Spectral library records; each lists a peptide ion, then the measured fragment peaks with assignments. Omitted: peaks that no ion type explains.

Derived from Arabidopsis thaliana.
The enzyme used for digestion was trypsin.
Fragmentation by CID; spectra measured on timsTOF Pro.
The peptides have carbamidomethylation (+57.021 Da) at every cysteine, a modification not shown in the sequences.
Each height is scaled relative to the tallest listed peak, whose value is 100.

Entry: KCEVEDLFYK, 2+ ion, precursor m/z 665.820
271.1296 2 b2-H2O
310.1776 4 y2
400.1658 1 b3-H2O
418.1777 4 b3
457.2498 4 y3
473.1913 2 EVED internal
517.2516 3 b4
570.3376 2 y4
593.2741 1 y9-NH3++
628.2830 1 b5-H2O
656.8184 6 precursor-H2O++
657.3146 6 precursor-NH3++
761.3245 7 b6
814.4180 2 y6
874.3995 4 b7
1021.4757 5 b8
1042.5231 3 y8
1184.5510 2 b9
1202.5408 2 y9
1330.6545 100 precursor
Reliability: very high

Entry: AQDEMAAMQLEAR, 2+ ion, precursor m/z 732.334
375.2010 18 y3
444.1826 32 b4
447.1564 8 DEMA internal
488.2874 14 y4
504.1825 7 QDEM internal
558.1993 9 b5-NH3
575.2296 31 b5
598.3355 6 y5-H2O
616.3491 79 y5
629.2305 6 b6-NH3
646.2636 7 b6
688.3004 10 y12-NH3++
699.2842 6 b7-H2O
717.3018 30 b7
747.3948 69 y6
801.3989 7 y7-NH3
818.4285 85 y7
889.4683 100 y8
1020.5172 16 y9
1264.5690 18 y11
1392.6335 29 y12
Reliability: very high

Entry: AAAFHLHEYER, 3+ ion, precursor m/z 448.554
388.2131 11 HLH internal
492.2351 13 y7++
556.7772 10 y8-H2O++
565.7664 12 y8++
578.2549 15 y4-H2O
596.2722 39 y4
733.3317 100 y5
846.4238 48 y6
Reliability: very high